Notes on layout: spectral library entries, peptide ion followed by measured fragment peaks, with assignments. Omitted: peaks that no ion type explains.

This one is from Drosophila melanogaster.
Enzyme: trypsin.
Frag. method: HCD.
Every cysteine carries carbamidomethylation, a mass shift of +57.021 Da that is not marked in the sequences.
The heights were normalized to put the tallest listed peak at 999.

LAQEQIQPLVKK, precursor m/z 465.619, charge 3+
"101.07","376" immonium Q;
"129.10","485" y_1-18;
"130.09","121" y_1-17;
"147.11","208" y_1;
"157.13","334" a_2;
"183.15","94" int(PL-28);
"185.13","179" b_2;
"200.10","127" int(AQ);
"211.14","198" int(PL);
"226.12","25" int(QP);
"228.17","156" int(VK);
"230.11","38" int(QE-28);
"240.10","71" int(QE-18);
"242.15","91" int(QI);
"257.20","53" y_2-18;
"258.11","157" int(QE);
"275.21","256" y_2;
"292.71","54" y_5^2+;
"310.21","147" int(PLV);
"313.19","114" b_3;
"329.15","38" int(AQE);
"348.23","33" y_6-17^2+;
"353.18","62" int(EQI-18);
"356.27","28" y_3-18;
"368.16","45" int(QEQ-18);
"371.19","27" int(EQI);
"374.28","149" y_3;
"386.17","88" int(QEQ);
"424.22","34" b_4-18;
"438.31","86" int(PLVK);
"442.23","97" b_4;
"457.21","50" int(AQEQ);
"487.36","74" y_4;
"499.25","37" int(QEQI);
"552.28","47" b_5-18;
"553.26","59" b_5-17;
"570.29","328" b_5;
"584.42","999" y_5;
"596.86","70" y_10-18^2+;
"597.36","80" y_10-17^2+;
"641.38","42" y_11^2+;
"641.89","53" y_11^2+ isotope;
"683.38","67" b_6;
"695.45","233" y_6-17;
"712.48","80" y_6;
"825.56","94" y_7;
"953.62","55" y_8;
"1082.67","65" y_9
Reliability: 99%

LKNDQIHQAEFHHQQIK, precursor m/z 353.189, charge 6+
"101.07","114" immonium Q;
"102.06","108" immonium E;
"110.07","999" immonium H;
"120.08","269" immonium F;
"129.10","599" y_1-18;
"130.09","257" y_1-17;
"147.11","274" y_1;
"242.19","50" b_2;
"260.20","95" y_2;
"327.19","69" y_5^2+;
"358.17","44" int(KND);
"370.25","21" y_3-18;
"371.23","73" y_3-17;
"379.21","34" int(QIH);
"387.21","25" y_6-17^2+;
"395.72","77" y_6^2+;
"414.18","28" int(EFH);
"466.21","25" int(HQAE);
"468.24","47" y_11^3+;
"469.26","25" y_7^2+;
"499.29","57" y_4-17;
"516.32","36" y_4;
"599.32","26" b_5;
"624.81","25" y_10-17^2+;
"636.35","30" y_5-17;
"653.38","107" y_5;
"701.86","22" y_11^2+
Reliability: 99%